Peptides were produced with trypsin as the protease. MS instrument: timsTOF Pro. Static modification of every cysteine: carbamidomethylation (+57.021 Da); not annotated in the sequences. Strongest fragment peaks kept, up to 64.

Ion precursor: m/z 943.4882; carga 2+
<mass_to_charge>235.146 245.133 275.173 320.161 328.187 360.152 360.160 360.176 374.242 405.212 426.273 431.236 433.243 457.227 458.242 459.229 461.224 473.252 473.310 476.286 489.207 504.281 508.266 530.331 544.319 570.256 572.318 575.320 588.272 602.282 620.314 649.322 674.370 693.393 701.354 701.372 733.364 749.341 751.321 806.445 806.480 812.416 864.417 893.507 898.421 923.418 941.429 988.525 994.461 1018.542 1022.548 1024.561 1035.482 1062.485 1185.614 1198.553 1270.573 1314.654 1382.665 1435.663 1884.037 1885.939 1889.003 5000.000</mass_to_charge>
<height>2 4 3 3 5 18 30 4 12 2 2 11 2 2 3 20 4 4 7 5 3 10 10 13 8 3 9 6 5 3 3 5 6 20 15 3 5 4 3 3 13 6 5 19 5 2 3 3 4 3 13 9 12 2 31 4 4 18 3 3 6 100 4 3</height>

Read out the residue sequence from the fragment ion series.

The uncharged mass of the precursor at m/z 943.4882 (2+) is 1884.962 Da.

y series, read from the C-terminus, starting from water plus a proton (19.018):
y2 275.173: +256.155 = possibly K + Q (order not shown)
y3 374.242: +99.069 = V
y4 473.310: +99.068 = V
y5 530.331: +57.021 = G
y6 693.393: +163.062 = Y
y7 806.480: +113.087 = L/I
y8 893.507: +87.027 = S
y9 1022.548: +129.041 = E
y10 1185.614: +163.066 = Y
y11 1314.654: +129.040 = E
What is left from the last y ion to MH+: 571.32 = an unresolved gap

b series, read from the N-terminus, starting from a proton (1.007):
b2 245.133: +244.126 = possibly F + P, or L/I + M (order not shown)
b3 360.160: +115.027 = D
b4 459.229: +99.069 = V
b5 572.318: +113.089 = L/I
b6 701.354: +129.036 = E
b7 864.417: +163.063 = Y

From these steps alone: <244.126>DVLEYESLYGVV<256.155>. Any L could be I.

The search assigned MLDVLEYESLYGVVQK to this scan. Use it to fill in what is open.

244.126 = ML (calculated 244.125)
256.155 = QK (calculated 256.154)
Its calculated mass is 1884.954 Da, and the precursor gives 1884.962.

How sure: 0.99
Annotation: y2 (275.17); y3 (374.24); y4 (473.31); y5 (530.33); y6 (693.39); y7 (806.48); y8 (893.51); y9 (1022.55); y10 (1185.61); y11 (1314.65); b2 (245.13); b3 (360.16); b4 (459.23); b5 (572.32); b6 (701.35); b7 (864.42); y11-NH3^2 (649.32); y14-H2O^2 (812.42); b9-H2O (1062.49); a4 (431.24); a5 (544.32); internal-YGV (320.16); internal-LDV (328.19); internal-LYGV (433.24); internal-DVLE (457.23)